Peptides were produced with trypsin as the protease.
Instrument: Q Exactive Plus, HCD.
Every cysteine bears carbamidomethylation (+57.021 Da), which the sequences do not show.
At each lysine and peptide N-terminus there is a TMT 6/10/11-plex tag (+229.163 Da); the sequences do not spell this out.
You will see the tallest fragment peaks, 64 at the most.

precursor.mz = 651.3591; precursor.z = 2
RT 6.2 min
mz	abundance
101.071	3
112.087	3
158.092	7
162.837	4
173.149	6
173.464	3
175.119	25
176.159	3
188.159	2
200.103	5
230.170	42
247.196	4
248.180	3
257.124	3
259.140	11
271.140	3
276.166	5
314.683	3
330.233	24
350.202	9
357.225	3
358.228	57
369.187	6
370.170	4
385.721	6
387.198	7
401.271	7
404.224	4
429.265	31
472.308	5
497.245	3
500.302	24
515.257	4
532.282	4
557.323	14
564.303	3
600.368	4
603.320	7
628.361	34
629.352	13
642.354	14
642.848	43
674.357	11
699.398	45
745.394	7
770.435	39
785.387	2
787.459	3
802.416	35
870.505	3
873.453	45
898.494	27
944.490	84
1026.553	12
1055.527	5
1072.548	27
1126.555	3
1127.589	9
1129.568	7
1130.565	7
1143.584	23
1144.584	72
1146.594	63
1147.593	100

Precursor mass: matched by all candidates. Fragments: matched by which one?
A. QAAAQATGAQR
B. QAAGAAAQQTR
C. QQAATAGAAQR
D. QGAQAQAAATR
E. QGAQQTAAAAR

B, sequence QAAGAAAQQTR.

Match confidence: 99%
Peak identities: 101.071: Q immonium | 112.087: R-NH3 immonium | 158.092: y(1)-NH3+ | 175.119: y(1)+ | 200.103: int. AQ | 230.170: whole tag | 257.124: int. QQ | 259.140: y(2)-NH3+ | 271.140: int. AAQ | 276.166: y(2)+ | 330.233: a(1)+ | 358.228: b(1)+ | 387.198: y(3)-NH3+ | 401.271: a(2)+ | 404.224: y(3)+ | 429.265: b(2)+ | 472.308: a(3)+ | 500.302: b(3)+ | 515.257: y(4)-NH3+ | 532.282: y(4)+ | 557.323: b(4)+ | 600.368: a(5)+ | 603.320: y(5)+ | 628.361: b(5)+ | 642.354: precursor-H2O++ | 642.848: precursor-NH3++ | 674.357: y(6)+ | 699.398: b(6)+ | 745.394: y(7)+ | 770.435: b(7)+ | 785.387: y(8)-NH3+ | 802.416: y(8)+ | 873.453: y(9)+ | 898.494: b(8)+ | 944.490: y(10)+ | 1026.553: b(9)+ | 1127.589: b(10)+